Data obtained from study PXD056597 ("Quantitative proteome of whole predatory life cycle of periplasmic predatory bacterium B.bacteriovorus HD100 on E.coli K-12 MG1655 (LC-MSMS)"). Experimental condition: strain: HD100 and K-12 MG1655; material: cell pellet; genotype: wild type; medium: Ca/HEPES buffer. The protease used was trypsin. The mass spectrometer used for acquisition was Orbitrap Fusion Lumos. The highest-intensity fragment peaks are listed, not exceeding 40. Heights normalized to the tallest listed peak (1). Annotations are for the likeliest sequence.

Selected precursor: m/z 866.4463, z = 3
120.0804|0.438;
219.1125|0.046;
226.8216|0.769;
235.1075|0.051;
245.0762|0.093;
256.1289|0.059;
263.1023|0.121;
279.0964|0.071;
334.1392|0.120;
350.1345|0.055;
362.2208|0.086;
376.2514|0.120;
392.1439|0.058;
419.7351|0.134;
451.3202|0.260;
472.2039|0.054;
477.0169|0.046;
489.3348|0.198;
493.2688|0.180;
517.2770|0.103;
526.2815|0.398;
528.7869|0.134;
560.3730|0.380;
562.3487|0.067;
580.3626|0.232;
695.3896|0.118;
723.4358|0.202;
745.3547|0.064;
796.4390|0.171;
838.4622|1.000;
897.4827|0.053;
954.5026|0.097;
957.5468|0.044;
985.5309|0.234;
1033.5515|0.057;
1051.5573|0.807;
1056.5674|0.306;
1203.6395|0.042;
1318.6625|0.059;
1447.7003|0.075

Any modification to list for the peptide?
Reportable modification: yes; a TMTpro tag on the N-terminus and a TMTpro tag on K18.

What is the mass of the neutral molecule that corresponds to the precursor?
Neutral mass = 3 × (m/z − 1.00728) = 2596.317 Da.

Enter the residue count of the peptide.
The peptide is 18 residues long.

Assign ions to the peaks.
120.0804 (immonium F), 219.1125 (int FA), 235.1075 (int AY), 245.0762 (int DE), 256.1289 (int PGT), 263.1023 (int DF), 279.0964 (int YD), 334.1392 (int DFA), 350.1345 (int AYD), 376.2514 (b(1)), 392.1439 (int FDE), 451.3202 (y(1)), 472.2039 (int PGTTD), 489.3348 (b(2)), 517.2770 (y(7)-H2O^2+), 526.2815 (y(7)^2+), 560.3730 (b(3)), 562.3487 (y(2)-H2O), 580.3626 (y(2)), 695.3896 (y(3)), 723.4358 (b(4)), 796.4390 (y(4)), 838.4622 (b(5)), 897.4827 (y(5)), 954.5026 (y(6)), 985.5309 (b(6)), 1033.5515 (y(7)-H2O), 1051.5573 (y(7)), 1056.5674 (b(7)), 1203.6395 (b(8)), 1318.6625 (b(9)), 1447.7003 (b(10))

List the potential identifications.
(+304.21)-AIAYDFAFDEVPGTTDEK(+304.21)
Probability: 0.99